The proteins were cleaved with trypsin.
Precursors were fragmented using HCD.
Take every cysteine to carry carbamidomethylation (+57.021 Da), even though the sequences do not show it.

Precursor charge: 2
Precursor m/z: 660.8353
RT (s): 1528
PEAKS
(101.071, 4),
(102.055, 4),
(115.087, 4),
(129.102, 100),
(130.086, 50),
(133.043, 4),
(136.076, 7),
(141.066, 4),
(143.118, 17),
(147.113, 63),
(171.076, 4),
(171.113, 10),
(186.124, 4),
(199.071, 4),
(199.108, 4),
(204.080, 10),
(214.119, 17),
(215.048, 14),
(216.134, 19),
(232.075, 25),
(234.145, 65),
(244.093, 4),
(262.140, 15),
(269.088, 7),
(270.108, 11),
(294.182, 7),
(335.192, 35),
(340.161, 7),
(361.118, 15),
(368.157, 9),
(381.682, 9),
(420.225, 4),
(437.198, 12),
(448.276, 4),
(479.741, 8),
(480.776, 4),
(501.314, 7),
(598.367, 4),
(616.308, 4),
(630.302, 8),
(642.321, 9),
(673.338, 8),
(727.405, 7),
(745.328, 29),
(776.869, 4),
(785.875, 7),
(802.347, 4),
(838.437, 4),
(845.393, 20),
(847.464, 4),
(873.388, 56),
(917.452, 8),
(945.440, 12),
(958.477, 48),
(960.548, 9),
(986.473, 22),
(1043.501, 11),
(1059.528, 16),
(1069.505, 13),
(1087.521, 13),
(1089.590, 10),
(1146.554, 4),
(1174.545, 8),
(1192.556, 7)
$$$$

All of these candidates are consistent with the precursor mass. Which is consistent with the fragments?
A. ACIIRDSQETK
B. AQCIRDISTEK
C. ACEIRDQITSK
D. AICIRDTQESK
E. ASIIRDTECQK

Answer: C
Matched b and y ions: 4 for A, 2 for B, 17 for C, 6 for D and 2 for E.

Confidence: 99%
What each peak is: [(147.113, "y1"), (234.145, "y2"), (335.192, "y3"), (448.276, "y4"), (847.464, "y7"), (960.548, "y8"), (480.776, "y8^2+"), (1089.590, "y9"), (232.075, "b2"), (361.118, "b3"), (630.302, "b5"), (745.328, "b6"), (873.388, "b7"), (437.198, "b7^2+"), (986.473, "b8"), (1087.521, "b9"), (1174.545, "b10"), (129.102, "y1-H2O"), (130.086, "y1-NH3"), (216.134, "y2-H2O"), (616.308, "y10-H2O^2+"), (1069.505, "b9-H2O"), (204.080, "a2"), (845.393, "a7"), (958.477, "a8"), (1059.528, "a9"), (1146.554, "a10"), (244.093, "int. DQ"), (101.071, "Imm-Q"), (102.055, "Imm-E"), (133.043, "Imm-C(cam)")]